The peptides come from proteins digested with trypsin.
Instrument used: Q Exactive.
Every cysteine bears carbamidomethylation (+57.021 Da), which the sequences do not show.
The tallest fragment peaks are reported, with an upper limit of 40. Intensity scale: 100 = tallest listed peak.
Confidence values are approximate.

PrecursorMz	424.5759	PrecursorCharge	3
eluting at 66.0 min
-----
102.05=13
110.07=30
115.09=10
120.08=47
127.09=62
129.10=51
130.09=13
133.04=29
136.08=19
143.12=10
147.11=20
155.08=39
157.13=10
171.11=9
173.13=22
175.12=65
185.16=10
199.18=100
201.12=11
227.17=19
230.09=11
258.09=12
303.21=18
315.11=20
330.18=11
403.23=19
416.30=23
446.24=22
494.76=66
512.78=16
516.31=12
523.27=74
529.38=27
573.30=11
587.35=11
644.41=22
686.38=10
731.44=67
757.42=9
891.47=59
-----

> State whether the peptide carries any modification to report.
No.

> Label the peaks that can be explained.
m/z 127.09: GP-CO internal
m/z 133.04: C(cam) immonium
m/z 143.12: LG-CO internal
m/z 155.08: GP internal
m/z 171.11: LG internal
m/z 175.12: y1
m/z 199.18: a2
m/z 227.17: b2
m/z 230.09: PC-CO internal
m/z 258.09: PC internal
m/z 303.21: y2
m/z 315.11: GPC internal
m/z 330.18: y8 3+
m/z 416.30: y3
m/z 446.24: y7 2+
m/z 494.76: y8 2+
m/z 523.27: y9 2+
m/z 529.38: y4
m/z 644.41: y5
m/z 731.44: y6
m/z 891.47: y7

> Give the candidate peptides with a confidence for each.
LLGPCSDILKR, probability 99%